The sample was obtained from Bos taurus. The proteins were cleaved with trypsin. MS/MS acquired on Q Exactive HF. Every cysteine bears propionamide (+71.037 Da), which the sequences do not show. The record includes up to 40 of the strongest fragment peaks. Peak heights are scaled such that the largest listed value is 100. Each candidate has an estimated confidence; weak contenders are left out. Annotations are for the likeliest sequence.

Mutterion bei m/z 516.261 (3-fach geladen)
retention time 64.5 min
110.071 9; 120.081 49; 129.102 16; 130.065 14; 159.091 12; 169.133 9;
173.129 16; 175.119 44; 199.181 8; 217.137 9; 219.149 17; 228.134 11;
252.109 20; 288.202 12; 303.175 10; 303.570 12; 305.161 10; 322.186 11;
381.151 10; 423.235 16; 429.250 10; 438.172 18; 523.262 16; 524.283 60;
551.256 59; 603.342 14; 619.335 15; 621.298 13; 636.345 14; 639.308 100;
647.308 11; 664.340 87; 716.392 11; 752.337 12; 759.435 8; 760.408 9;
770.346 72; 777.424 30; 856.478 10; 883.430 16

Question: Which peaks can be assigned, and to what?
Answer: 175.119 y1+, 322.186 y2+, 423.235 y3+, 524.283 y4+, 639.308 y5+, 770.346 y6+, 883.430 y7+, 252.109 b2+, 381.151 b3+, 438.172 b4+, 551.256 b5+, 664.340 b6+, 777.424 b7+, 305.161 y2-NH3+, 621.298 y5-H2O+, 752.337 y6-H2O+, 647.308 b6-NH3+, 523.262 a5+, 636.345 a6+, 110.071 imm H, 120.081 imm F

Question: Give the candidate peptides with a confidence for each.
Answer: NHEGLLLMDTTFR (0.99)

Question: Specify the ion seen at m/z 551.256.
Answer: mz=551.256; ion=b5+; description=the first 5 residues (NHEGL), charge 1+

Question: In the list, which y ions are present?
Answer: y1, y2, y3, y4, y5, y6 and y7.